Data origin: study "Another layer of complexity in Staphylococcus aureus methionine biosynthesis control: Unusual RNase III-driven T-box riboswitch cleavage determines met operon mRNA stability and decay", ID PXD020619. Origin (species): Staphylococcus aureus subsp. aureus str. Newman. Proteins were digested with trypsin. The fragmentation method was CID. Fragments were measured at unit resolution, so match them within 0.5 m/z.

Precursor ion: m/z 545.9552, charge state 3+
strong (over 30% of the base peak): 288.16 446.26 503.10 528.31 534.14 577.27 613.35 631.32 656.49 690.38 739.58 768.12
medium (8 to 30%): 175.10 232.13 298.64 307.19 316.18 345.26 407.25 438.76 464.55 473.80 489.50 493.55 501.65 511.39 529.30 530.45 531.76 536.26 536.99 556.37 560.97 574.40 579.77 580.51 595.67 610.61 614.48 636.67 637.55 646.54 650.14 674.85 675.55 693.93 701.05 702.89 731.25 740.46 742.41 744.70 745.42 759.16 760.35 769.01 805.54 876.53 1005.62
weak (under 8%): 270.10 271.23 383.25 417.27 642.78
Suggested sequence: KWYVIDAEGQTLGR
How sure: almost certain, 99%
Formula: C74H114N20O22 | Precursor error: +1.3 ppm | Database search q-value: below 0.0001
Labelled peaks: 175.10 = y1, 232.13 = y2, 345.26 = y3, 446.26 = y4, 574.40 = y5, 288.16 = y5²⁺, 631.32 = y6, 316.18 = y6²⁺, 760.35 = y7, 473.80 = y9²⁺, 530.45 = y10²⁺, 579.77 = y11²⁺, 577.27 = b4, 690.38 = b5, 805.54 = b6, 876.53 = b7, 438.76 = b7²⁺, 1005.62 = b8, 503.10 = b8²⁺, 531.76 = b9²⁺, 646.54 = b11²⁺, 702.89 = b12²⁺, 613.35 = y6-H2O, 742.41 = y7-H2O, 693.93 = b12-H2O²⁺, 614.48 = y6-H2O+i